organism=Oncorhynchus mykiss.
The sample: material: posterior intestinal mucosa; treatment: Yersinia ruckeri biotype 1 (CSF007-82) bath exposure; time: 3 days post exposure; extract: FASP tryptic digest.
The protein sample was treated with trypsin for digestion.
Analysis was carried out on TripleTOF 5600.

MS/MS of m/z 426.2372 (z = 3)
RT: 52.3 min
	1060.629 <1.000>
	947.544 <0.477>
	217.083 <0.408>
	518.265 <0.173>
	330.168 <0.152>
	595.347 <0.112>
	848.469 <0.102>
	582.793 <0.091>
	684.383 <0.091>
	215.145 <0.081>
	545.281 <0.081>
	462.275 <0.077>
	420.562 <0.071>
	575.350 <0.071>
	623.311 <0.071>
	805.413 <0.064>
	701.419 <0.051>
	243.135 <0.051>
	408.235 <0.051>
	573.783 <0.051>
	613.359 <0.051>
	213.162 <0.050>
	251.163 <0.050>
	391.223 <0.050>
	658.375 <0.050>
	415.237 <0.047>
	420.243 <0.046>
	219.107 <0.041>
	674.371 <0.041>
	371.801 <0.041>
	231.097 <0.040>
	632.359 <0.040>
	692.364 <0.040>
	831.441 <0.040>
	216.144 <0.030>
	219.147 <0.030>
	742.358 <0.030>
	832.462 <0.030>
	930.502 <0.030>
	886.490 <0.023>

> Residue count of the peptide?
It has 11 residues.

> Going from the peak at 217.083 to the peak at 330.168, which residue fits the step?
Here the gap is 113.085, a match for leucine or isoleucine (L/I) with its residue mass of 113.084.

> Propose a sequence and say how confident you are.
SELVFAEIGRR 98%

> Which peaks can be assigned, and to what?
251.163 -> y4(2+), 848.469 -> y7, 947.544 -> y8, 1060.629 -> y9, 595.347 -> y10(2+), 217.083 -> b2, 330.168 -> b3, 684.383 -> y6-NH3, 831.441 -> y7-NH3, 930.502 -> y8-NH3, 420.243 -> prec-H2O(3+), 420.562 -> prec-NH3(3+), 213.162 -> internal LV, 243.135 -> internal EL

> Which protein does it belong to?
Peroxisomal multifunctional enzyme type 2 (hsd17b4, A0A8C7SNU0), residues 655 to 665.

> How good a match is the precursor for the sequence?
Calculated m/z 426.2385 implies an error of -2.9 ppm.

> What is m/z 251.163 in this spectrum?
m/z 251.163 represents y4(2+), namely the last 4 residues (IGRR), charge 2+.

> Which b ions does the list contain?
b2 and b3.